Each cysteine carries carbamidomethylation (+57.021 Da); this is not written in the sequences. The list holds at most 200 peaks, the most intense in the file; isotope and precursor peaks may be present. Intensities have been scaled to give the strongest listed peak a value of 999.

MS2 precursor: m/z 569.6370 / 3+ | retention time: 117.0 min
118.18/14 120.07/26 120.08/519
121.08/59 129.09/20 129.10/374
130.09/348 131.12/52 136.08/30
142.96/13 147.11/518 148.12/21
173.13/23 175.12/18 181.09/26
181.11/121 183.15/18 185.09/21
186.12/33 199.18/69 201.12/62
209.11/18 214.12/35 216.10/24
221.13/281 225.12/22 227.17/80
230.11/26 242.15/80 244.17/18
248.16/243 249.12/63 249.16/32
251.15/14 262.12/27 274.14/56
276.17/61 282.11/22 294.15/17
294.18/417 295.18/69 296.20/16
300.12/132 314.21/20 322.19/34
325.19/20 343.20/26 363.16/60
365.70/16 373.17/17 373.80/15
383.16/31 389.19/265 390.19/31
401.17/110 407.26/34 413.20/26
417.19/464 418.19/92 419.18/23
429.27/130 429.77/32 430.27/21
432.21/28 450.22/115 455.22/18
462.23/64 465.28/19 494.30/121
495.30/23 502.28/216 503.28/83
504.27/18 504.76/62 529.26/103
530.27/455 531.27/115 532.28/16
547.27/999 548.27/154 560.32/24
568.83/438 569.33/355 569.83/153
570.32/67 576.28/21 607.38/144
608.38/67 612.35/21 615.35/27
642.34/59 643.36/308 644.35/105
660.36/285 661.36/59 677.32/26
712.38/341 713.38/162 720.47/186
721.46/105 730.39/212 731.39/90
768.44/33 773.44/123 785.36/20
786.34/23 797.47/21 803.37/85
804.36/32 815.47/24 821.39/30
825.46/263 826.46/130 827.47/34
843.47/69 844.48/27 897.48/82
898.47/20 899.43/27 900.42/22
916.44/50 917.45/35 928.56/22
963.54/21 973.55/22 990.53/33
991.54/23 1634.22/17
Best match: TFNVNTGSLLLPSDTK (prob. 0.99)
Molecular formula: C75H123N19O26
Theoretical neutral mass: 1705.8887 Da
Error: +0.3 ppm
Intensity explained: 44%
Bond coverage: 13 of 15
Protein: X-ray repair cross-complementing protein 6 (Xrcc6, P23475)
Neutral mass: 1705.889 Da
Assignments: y1 (147.11); y2 (248.16); y4 (450.22); y5 (547.27); y5^2 (274.14); y6 (660.36); y7 (773.44); y9 (973.55); b2 (249.12); b3 (363.16); b4 (462.23); b5 (576.28); b6 (677.32); b8 (821.39); y1-H2O (129.10); y1-NH3 (130.09); y4-H2O (432.21); y5-H2O (529.26); y6-H2O (642.34); b8-H2O (803.37); b8-NH3 (804.36); b9-H2O (916.44); a2 (221.13); SL-CO internal (173.13); PS internal (185.09); NV-CO internal (186.12); LL-CO internal (199.18); SL internal (201.12); NV internal (214.12); NT internal (216.10); LL internal (227.17); FN internal (262.12); PSD-H2O internal (282.11); SLL-H2O internal (296.20); PSD internal (300.12); SLL internal (314.21); PSDT internal (401.17); LPSD internal (413.20); imm F (120.08); imm F M+1 (121.08); y1 M+1 (148.12); y2 M+1 (249.16); y5 M+1 (548.27); y6 M+1 (661.36); b9-H2O M+1 (917.45)

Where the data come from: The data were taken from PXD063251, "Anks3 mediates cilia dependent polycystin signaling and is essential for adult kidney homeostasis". The sample is from Mus musculus. Conditions of this sample: strain: Pkd1 flox/flox; Pax8rtTA; TetOCre; material: primary kidney cell culture; extract: anti-Anks3 immunoprecipitate, 75 kDa gel band. Protein cleavage by trypsin. Run on Q Exactive Plus.